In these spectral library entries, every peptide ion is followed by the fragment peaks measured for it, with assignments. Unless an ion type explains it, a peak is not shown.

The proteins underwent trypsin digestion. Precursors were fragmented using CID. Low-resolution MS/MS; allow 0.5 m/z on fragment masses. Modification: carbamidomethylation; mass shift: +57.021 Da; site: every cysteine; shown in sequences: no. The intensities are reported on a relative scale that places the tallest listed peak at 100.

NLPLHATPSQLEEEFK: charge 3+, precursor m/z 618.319
227.99 5 b_2
552.36 4 y_4
553.72 14 y_9^2+
586.90 7 b_11^2+
681.32 4 y_5
747.36 7 b_7
794.41 3 y_6
804.44 12 y_14-H2O^2+
813.60 100 y_14^2+
854.06 3 b_15^2+
1106.49 3 y_9
Probability: 0.99

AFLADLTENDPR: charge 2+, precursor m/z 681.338
272.14 74 y_2
501.21 20 y_4
613.25 14 b_6-H2O or y_5-NH3
630.25 46 y_5
631.20 46 b_6
671.96 100 parent-H2O^2+
731.32 48 y_6
844.42 16 y_7
959.37 50 y_8
960.36 20 y_8 iso1
975.48 15 b_9
1030.44 33 y_9
1073.36 16 b_10-NH3
1090.45 81 b_10
1091.50 33 b_10 iso1
Probability: 0.99

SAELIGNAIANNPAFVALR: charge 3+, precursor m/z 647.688
288.03 33 b_3 or y_2
359.17 23 y_3
387.35 63 y_7^2+
401.23 34 b_4
458.35 25 y_4
514.37 82 b_5
536.86 27 y_10^2+
605.15 64 y_5
606.19 25 y_5 iso1
629.16 73 y_12^2+
714.61 100 y_14^2+
770.86 22 y_15^2+
773.42 57 y_7
827.37 35 b_17^2+ or y_16^2+
870.46 25 y_8-NH3
1001.37 27 y_9
1072.41 24 y_10
Probability: 0.99